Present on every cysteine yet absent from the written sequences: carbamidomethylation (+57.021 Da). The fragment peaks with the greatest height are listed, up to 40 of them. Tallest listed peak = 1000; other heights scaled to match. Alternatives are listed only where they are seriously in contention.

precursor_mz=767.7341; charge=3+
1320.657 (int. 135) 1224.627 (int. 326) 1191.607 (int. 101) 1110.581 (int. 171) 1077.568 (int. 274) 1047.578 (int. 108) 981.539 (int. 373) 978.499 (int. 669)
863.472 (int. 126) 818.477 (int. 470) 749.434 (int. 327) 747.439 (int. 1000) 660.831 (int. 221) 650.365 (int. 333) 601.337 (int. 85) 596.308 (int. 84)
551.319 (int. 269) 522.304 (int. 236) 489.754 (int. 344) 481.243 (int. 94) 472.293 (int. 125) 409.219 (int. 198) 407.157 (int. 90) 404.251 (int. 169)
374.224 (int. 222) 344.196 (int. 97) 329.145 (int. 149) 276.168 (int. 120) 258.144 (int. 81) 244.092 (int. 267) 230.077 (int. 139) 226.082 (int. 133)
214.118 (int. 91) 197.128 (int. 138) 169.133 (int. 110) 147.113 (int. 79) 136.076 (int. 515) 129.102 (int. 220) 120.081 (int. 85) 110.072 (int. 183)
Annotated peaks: 147.113 y1, 404.251 y3, 551.319 y4, 747.439 y6, 374.224 y6++, 818.477 y7, 981.539 y8, 1110.581 y9, 1224.627 y10, 409.219 b4, 522.304 b5, 650.365 b6, 749.434 b7, 863.472 b8, 978.499 b9, 489.754 b9++, 1077.568 b10, 1191.607 b11, 596.308 b11++, 1320.657 b12, 660.831 b12++, 129.102 y1-H2O, 258.144 y2-H2O, 481.243 b9-NH3++, 169.133 int(PV-CO), 197.128 int(PV), 214.118 int(VN), 226.082 int(NE-H2O), 230.077 int(ND), 244.092 int(NE), 276.168 int(FK), 329.145 int(VND), 344.196 int(PVF), 407.157 int(NEY), 472.293 int(PVFK), 601.337 int(PVFKE), 110.072 H immonium, 120.081 F immonium, 136.076 Y immonium
Proposed sequence: ATVHIQVNDVNEYAPVFKEK, 0.99
Modified residues: none
Monoisotopic mass: 2300.1801 Da
Matched intensity: 99%
Precursor neutral mass: 2300.180 Da
Stretches of unproven order: A1-H4, P15-V16, K18-E19

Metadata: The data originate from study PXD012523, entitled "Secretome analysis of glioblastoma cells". Sampled organism(s): Homo sapiens. The study asks which proteins glioblastoma cells secrete under hypoxia in a PERK-dependent way. Conditioned serum-free media from LN308 cells were collected after 72 h under hypoxia or normoxia, with or without the PERK inhibitor GSK2606414, and analysed by label-free shotgun proteomics. Recorded for this sample: strain: LN308 glioblastoma cell line; material: conditioned medium (secretome); medium: serum-free DMEM; extract: ethanol-precipitated proteins, tryptic digest. Enzyme: trypsin. The instrument in this experiment was Q Exactive; ions were fragmented by HCD.